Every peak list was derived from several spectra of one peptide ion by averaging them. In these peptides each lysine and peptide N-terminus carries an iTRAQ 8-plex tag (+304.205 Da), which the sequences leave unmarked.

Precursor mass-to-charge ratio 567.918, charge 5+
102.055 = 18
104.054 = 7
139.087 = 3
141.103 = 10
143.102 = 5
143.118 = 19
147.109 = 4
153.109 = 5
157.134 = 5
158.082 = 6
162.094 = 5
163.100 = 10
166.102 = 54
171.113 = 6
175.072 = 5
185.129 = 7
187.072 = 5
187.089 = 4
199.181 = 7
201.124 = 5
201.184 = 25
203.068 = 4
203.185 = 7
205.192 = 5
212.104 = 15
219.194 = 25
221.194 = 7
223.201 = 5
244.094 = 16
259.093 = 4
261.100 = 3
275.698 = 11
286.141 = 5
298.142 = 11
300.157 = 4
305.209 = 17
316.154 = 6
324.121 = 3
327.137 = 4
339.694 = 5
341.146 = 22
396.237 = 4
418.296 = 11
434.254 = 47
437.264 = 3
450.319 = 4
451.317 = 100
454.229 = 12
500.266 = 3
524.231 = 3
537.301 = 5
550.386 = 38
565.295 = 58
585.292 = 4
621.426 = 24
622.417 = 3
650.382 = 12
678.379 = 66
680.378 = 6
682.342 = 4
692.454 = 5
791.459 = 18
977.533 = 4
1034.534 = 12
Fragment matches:
  451.317 y(1) +K
  550.386 y(2) +V
  275.698 y(2)^2
  621.426 y(3) +A
  692.454 y(4) +A
  434.254 b(1) +E
  565.295 b(2) +M
  678.379 b(3) +L
  791.459 b(4) +I
  977.533 b(6) +AD
  1034.534 b(7) +G
  537.301 a(2)
  650.382 a(3)
  143.118 internal GI-CO
  157.134 internal IA-CO
  171.113 internal GI
  185.129 internal IA
  187.072 internal AD
  201.124 internal SL
  244.094 internal ADG
  286.141 internal DGI
  300.157 internal IAD
  682.342 internal PN(+0.98)ELLN
  102.055 E immonium
  104.054 M immonium
  305.209 intact tag
Proposed sequence: EMLIADGIDPN(+0.98)ELLNSLAAVK [50%]; alternatively EMLIADGIDPNELLN(+0.98)SLAAVK [45%]
The site of the modification is ambiguous.
From protein: DNA-binding protein H-NS (hns, P0ACF8)
Location: 63-83
Protein's organism: Escherichia coli

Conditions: Species: Escherichia coli. Fragmentation was done with HCD.